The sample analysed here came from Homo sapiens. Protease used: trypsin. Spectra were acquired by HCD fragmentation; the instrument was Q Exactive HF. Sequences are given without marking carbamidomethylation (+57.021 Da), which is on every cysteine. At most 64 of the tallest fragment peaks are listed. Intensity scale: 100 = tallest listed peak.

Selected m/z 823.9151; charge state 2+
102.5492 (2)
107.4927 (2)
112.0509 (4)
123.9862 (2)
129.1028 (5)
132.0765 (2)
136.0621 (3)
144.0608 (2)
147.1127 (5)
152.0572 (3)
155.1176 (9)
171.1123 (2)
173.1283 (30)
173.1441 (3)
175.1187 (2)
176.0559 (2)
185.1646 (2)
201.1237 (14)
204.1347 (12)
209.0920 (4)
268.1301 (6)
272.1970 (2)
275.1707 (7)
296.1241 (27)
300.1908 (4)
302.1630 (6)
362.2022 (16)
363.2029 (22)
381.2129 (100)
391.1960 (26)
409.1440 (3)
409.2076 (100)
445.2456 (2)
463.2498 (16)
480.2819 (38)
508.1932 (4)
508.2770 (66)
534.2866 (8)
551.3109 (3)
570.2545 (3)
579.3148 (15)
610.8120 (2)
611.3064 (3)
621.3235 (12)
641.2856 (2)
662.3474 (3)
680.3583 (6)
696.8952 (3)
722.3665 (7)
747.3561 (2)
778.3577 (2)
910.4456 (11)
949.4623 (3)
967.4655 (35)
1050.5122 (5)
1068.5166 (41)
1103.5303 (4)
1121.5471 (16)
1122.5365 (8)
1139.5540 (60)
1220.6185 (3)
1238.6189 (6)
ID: [Gln->pyro-Glu]-QPSLVATGSTTSATSAGK
Reliability: 99%
Other contenders: nothing close
Modifications: cyclisation to pyroglutamate on the N-terminus
Error: -0.1 ppm
Share of listed intensity explained: 88%
Bonds covered: 15 of 17
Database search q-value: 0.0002
Protein match: Selenocysteine insertion sequence-binding protein 2-like (SECISBP2L, Q93073)
Protein positions: 920-937
Species: Homo sapiens
Neutral mass: 1645.816 Da
Labelled peaks: y1-H2O (129.1028), y1 (147.1127), int. VA (171.1123), int. SL-CO (173.1283), int. SL (201.1237), y2 (204.1347), b2 (209.0920), a3 (268.1301), y3 (275.1707), b3 (296.1241), int. SLV (300.1908), y4 (362.2022), a4 (381.2129), b4-H2O (391.1960), b4 (409.2076), y5 (463.2498), a5 (480.2819), b5 (508.2770), y6 (534.2866), b6 (579.3148), y14-H2O^2+ (610.8120), y14-NH3^2+ (611.3064), y7 (621.3235), b7-H2O (662.3474), b7 (680.3583), y8 (722.3665), y10 (910.4456), y11-H2O (949.4623), y11 (967.4655), y12-H2O (1050.5122), y12 (1068.5166), y13-H2O (1121.5471), y13-NH3 (1122.5365), y13 (1139.5540), y14-H2O (1220.6185), y14 (1238.6189)